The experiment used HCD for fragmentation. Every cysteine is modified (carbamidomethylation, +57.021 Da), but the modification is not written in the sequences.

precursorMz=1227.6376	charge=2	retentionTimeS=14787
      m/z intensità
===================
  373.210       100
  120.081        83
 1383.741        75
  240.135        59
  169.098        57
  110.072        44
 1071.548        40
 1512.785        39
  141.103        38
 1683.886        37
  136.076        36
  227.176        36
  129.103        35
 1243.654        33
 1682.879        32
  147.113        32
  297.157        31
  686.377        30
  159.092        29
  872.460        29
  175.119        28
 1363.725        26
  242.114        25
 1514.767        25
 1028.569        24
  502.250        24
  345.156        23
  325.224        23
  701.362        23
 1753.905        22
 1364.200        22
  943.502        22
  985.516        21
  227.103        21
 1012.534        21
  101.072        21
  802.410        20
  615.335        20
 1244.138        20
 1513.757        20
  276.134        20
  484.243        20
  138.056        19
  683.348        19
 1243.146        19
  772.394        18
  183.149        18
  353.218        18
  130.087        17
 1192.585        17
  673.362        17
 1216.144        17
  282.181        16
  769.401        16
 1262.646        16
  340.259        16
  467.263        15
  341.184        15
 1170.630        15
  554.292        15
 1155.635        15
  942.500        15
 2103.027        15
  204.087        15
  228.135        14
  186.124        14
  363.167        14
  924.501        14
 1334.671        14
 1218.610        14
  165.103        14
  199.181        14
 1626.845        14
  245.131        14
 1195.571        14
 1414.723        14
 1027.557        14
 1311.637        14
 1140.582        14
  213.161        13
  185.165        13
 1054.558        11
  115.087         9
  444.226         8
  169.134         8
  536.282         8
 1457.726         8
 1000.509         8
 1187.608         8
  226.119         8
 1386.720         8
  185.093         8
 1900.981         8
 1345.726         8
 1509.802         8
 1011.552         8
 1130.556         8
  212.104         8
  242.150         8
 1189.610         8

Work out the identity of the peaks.
y3: 373.210
immonium F: 120.081
y12: 1383.741
b3: 240.135
b2: 169.098
b12: 1071.548
y13: 1512.785
a2: 141.103
y15 iso1: 1683.886
internal LL: 227.176
y1-H2O: 129.103
y15: 1682.879
y1: 147.113
y6: 686.377
immonium W: 159.092
y7: 872.460
y4: 502.250
a4: 325.224
b8: 701.362
y16: 1753.905
y8: 985.516
internal EP: 227.103
y5: 615.335
internal FAG: 276.134
y4-H2O: 484.243
b8-H2O: 683.348
b9: 772.394
b4: 353.218
y1-NH3: 130.087
internal PAL: 282.181
b6: 467.263
b7: 554.292
y10: 1155.635
b11: 942.500
internal LGG: 228.135
internal GSFA: 363.167
b11-H2O: 924.501
internal LL-CO: 199.181
b7-H2O: 536.282
y17: 1900.981
internal ALG: 242.150

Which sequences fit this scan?
- APALGGSFAGLEPMGLLWALEPEK [very strong, 99%]